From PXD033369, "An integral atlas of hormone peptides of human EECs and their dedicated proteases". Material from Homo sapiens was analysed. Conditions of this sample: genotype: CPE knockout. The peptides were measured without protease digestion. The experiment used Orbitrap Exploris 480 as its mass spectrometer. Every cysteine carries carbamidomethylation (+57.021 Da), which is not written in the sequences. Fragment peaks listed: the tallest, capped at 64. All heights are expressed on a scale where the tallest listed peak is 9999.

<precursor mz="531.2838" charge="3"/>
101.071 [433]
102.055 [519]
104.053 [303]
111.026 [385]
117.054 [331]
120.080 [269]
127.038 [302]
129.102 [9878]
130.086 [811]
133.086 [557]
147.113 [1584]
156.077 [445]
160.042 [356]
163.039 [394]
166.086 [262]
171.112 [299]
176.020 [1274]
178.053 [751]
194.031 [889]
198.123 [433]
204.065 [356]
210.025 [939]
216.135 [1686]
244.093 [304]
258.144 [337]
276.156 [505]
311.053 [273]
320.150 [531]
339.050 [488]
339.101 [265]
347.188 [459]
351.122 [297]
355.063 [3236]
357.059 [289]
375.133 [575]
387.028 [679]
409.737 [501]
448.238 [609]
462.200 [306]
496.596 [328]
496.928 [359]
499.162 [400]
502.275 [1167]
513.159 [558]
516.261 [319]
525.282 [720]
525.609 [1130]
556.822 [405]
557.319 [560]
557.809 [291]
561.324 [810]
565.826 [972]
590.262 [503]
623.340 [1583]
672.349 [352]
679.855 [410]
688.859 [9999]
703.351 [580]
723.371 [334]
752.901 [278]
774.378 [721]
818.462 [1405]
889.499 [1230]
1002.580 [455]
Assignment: SKMDQLAKELTAEK
Conf.: 0.99
Modified residues: none | Monoisotopic mass: 1590.8287 Da | Precursor error: +0.5 ppm | Intensity explained: 73% | Bond coverage: 11 of 13 | Protein: Chromogranin-A (CHGA, P10645) | Order not shown by the fragments: M3-D4, K8-E9
Matched peaks: 688.859 -> y12++, 129.102 -> y1-H2O, 216.135 -> b2, 147.113 -> y1, 623.340 -> b11++, 818.462 -> y7, 889.499 -> y8, 502.275 -> y13+++, 525.609 -> precursor-NH3+++, 565.826 -> y10++, 130.086 -> y1-NH3, 561.324 -> y5, 774.378 -> b7, 525.282 -> precursor-H2O+++, 448.238 -> y4, 703.351 -> b6, 375.133 -> int. MDQ, 557.319 -> y10-NH3++, 102.055 -> immonium E, 276.156 -> y2, 590.262 -> b5, 409.737 -> y7++, 347.188 -> y3, 1002.580 -> y9, 101.071 -> immonium Q, 198.123 -> b2-H2O, 679.855 -> y12-H2O++, 556.822 -> y10-H2O++, 672.349 -> y6-H2O, 258.144 -> y2-H2O, 723.371 -> b13++, 516.261 -> b9++, 462.200 -> b4, 244.093 -> int. DQ, 104.053 -> immonium M, 752.901 -> y13++